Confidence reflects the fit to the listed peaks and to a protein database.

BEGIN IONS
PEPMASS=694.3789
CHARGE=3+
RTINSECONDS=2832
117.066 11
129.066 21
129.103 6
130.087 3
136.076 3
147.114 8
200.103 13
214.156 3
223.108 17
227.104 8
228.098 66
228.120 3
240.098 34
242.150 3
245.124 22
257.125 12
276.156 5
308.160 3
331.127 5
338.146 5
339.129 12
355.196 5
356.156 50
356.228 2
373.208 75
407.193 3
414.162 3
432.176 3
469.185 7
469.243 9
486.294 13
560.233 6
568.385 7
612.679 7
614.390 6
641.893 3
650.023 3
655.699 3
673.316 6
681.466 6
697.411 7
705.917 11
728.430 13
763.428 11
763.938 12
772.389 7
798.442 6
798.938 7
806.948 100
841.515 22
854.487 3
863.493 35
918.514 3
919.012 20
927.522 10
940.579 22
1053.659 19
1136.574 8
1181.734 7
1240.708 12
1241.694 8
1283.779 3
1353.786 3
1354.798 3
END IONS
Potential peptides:
1) [+42.0106]-GQQISDQTQLVINKLPEK: almost certain, 99%
PTMs: acetylation on the N-terminus; Theoretical neutral mass: 2080.1164 Da; Error: -0.8 ppm; Share of listed intensity explained: 74%; Cleavages seen: 16 of 17; Observed mass: 2080.115 Da
Marked peaks: y1-H2O+ = 129.103, y1-NH3+ = 130.087, y1+ = 147.114, a2+ = 200.103, int(QI-CO) = 214.156, int(PE) = 227.104, b2+ = 228.098, int(QI) = 242.150, int(QQ) = 257.125, y2+ = 276.156, int(SDQ) = 331.127, b3-H2O+ = 338.146, b3-NH3+ = 339.129, y3-H2O+ = 355.196, b3+ = 356.156, int(INK) = 356.228, y3+ = 373.208, int(SDQT) = 432.176, b4+ = 469.243, y4+ = 486.294, y5+ = 614.390, y11++ = 641.893, y12-NH3++ = 697.411, y12++ = 705.917, y6+ = 728.430, y13++ = 763.428, y14-NH3++ = 798.442, y14-NH3++ iso1 = 798.938, y14++ = 806.948, y7+ = 841.515, y15-H2O++ = 854.487, y15++ = 863.493, y16-H2O++ = 918.514, y16-NH3++ = 919.012, y16++ = 927.522, y8+ = 940.579, y9+ = 1053.659, y10+ = 1181.734

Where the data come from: The sample comes from Homo sapiens. The proteins had been digested by trypsin. Fragmented using HCD.